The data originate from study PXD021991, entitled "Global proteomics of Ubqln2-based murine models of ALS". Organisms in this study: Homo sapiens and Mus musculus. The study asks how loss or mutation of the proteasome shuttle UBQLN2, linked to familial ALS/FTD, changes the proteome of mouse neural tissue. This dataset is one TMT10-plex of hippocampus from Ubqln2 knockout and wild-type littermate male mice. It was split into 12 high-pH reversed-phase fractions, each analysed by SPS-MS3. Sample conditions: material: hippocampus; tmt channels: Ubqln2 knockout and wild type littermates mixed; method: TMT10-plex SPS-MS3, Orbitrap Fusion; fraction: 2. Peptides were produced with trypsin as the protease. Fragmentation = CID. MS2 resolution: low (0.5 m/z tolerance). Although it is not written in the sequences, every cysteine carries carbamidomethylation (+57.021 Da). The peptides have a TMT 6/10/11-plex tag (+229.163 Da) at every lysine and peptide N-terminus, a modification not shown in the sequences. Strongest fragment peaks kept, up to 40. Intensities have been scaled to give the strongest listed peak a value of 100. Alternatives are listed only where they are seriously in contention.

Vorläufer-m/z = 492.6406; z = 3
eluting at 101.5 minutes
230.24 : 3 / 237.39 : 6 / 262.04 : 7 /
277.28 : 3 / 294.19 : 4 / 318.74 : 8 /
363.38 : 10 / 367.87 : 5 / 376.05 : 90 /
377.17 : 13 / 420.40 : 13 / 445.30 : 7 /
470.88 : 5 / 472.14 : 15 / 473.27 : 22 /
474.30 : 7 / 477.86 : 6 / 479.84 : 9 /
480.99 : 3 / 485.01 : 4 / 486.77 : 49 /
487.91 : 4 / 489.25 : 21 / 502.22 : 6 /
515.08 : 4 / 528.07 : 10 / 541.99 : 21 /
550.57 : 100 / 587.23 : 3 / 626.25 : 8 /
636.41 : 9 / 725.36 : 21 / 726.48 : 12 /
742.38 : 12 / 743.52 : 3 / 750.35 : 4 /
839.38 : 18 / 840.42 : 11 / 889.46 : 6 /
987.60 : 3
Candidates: {"IEPGVNFLK with an M+1 precursor": "good", "GSVFLRNPK": "speculative"}
Theoretical neutral mass: 1473.8961 Da; Matched intensity: 62%; Bond coverage: 6 of 8; Order taken from the database: I1-E2, P3-G4
Peak identities (top candidate):
- 318.74: y3²⁺
- 363.38: b5²⁺
- 376.05: y1 or y4²⁺
- 420.40: b6²⁺
- 472.14: b2
- 489.25: y2
- 502.22: y7²⁺
- 550.57: b8²⁺
- 626.25: b4
- 636.41: y3
- 725.36: b5
- 726.48: b5 13C
- 750.35: y4
- 839.38: b6
- 840.42: b6 13C
- 889.46: y6-NH3